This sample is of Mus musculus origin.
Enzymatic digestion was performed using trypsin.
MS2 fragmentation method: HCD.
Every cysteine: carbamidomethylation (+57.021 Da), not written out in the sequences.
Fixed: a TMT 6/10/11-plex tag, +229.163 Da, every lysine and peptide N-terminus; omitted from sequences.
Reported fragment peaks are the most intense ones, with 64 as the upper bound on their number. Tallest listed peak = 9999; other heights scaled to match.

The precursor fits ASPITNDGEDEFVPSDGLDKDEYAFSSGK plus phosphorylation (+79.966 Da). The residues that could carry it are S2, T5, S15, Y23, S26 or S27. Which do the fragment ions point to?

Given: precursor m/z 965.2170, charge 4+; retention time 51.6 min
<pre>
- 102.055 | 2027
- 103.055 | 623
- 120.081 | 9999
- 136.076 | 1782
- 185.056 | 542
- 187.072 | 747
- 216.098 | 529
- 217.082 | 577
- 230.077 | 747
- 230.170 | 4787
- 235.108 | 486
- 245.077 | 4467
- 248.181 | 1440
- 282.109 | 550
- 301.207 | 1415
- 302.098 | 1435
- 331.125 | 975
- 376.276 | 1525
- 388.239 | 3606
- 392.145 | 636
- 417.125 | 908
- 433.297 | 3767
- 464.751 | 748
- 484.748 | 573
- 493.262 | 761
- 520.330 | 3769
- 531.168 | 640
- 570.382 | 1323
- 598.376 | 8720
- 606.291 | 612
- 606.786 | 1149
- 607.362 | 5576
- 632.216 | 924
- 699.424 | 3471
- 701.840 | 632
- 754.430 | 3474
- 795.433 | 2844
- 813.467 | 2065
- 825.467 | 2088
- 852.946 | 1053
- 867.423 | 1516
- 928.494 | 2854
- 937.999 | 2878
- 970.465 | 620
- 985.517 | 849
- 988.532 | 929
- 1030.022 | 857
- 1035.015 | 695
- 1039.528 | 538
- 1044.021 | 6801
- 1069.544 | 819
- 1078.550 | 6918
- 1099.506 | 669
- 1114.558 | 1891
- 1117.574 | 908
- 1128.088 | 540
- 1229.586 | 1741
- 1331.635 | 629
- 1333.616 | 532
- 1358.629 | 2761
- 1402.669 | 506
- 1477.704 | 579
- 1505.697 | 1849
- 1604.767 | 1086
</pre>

Putting the modification on S15 matches y10^2 at 795.433, y11^2 at 852.946 and y13^2 at 937.999; putting it on Y23 does not. b5 at 699.424, b7 at 928.494 and b11 at 1358.629 can be matched with the modification on S15, but not with it on T5. Compatible with y4 at 607.362, y5 at 754.430 and y13^2 at 937.999: S15. Not compatible: S26. The modification sits at S15, so the peptide is ASPITNDGEDEFVPS[Phospho]DGLDKDEYAFSSGK.

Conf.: 99%
Interpreted peaks: 376.276: y1; 433.297: y2; 520.330: y3; 607.362: y4; 754.430: y5; 825.467: y6; 988.532: y7; 1117.574: y8; 795.433: y10^2; 852.946: y11^2; 937.999: y13^2; 301.207: b1; 388.239: b2; 598.376: b4; 699.424: b5; 813.467: b6; 928.494: b7; 985.517: b8; 1114.558: b9; 1229.586: b10; 1358.629: b11; 1505.697: b12; 1604.767: b13; 1030.022: y15-H3PO4^2; 1078.550: y16-H3PO4^2; 1128.088: y17-H3PO4^2; 570.382: a4; 1477.704: a12; 187.072: GE internal; 216.098: TN internal; 217.082: ED-CO internal; 230.077: ND internal; 235.108: YA internal; 245.077: ED internal; 302.098: DGE internal; 331.125: TND internal; 392.145: DEF internal; 417.125: DGED internal; 102.055: imm E; 120.081: imm F; 136.076: imm Y; 230.170: intact tag